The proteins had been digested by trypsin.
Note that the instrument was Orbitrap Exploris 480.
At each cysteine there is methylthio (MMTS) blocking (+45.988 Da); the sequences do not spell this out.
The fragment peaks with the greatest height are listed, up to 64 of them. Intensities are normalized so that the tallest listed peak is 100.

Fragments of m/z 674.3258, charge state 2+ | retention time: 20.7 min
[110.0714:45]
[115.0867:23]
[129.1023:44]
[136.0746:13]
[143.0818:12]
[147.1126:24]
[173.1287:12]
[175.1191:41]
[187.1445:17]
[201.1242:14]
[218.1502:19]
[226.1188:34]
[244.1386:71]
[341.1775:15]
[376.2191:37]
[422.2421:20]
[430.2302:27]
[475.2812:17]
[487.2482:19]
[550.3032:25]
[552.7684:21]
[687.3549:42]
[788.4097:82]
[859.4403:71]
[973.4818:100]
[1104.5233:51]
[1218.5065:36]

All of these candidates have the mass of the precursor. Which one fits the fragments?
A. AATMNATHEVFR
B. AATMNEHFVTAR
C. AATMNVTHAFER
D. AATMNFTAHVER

Answer: A, AATMNATHEVFR.

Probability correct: 99%
Ions assigned:
y(1)	175.1191
y(4)	550.3032
y(5)	687.3549
y(6)	788.4097
y(7)	859.4403
y(7)²⁺	430.2302
y(8)	973.4818
y(8)²⁺	487.2482
y(9)	1104.5233
y(9)²⁺	552.7684
b(2)	143.0818
b(3)-H2O	226.1188
a(2)	115.0867
immonium H	110.0714